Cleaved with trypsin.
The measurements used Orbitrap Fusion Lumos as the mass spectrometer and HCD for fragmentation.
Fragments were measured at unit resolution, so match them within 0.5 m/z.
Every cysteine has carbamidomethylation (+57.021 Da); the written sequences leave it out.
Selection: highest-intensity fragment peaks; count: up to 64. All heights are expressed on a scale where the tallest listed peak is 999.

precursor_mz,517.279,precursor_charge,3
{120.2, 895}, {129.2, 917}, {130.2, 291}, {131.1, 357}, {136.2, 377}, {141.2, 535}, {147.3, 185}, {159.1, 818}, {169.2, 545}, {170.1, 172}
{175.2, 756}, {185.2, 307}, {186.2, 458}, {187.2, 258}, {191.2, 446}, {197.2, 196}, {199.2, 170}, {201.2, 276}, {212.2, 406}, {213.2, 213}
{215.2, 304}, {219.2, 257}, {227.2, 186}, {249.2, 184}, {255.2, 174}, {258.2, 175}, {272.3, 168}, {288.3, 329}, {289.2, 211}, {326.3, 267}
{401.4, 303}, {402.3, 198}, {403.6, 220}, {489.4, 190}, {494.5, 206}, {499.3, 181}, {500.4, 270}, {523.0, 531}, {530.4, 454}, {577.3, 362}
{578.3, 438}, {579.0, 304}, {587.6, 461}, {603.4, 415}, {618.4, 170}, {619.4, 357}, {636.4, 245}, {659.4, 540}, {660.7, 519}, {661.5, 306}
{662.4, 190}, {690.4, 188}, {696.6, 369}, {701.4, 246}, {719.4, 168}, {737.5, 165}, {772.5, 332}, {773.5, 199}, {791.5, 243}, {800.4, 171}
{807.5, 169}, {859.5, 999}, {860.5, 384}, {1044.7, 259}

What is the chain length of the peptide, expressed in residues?
It contains 14 residues.

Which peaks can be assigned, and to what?
175.2 → y1
288.3 → y2
401.4 → y3
201.2 → y3++
530.4 → y4
659.4 → y5
772.5 → y6
859.5 → y7
494.5 → y8++
1044.7 → y9
523.0 → y9++
587.6 → y10++
696.6 → y12++
159.1 → b2
141.2 → b2-H2O
131.1 → a2
120.2 → imm(F)
773.5 → y6 isotope
860.5 → y7 isotope

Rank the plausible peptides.
GTAFEGKSLEEIIR
Match confidence: 99%

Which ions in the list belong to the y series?
y1, y2, y3, y4, y5, y6, y7, y8, y9, y10 and y12.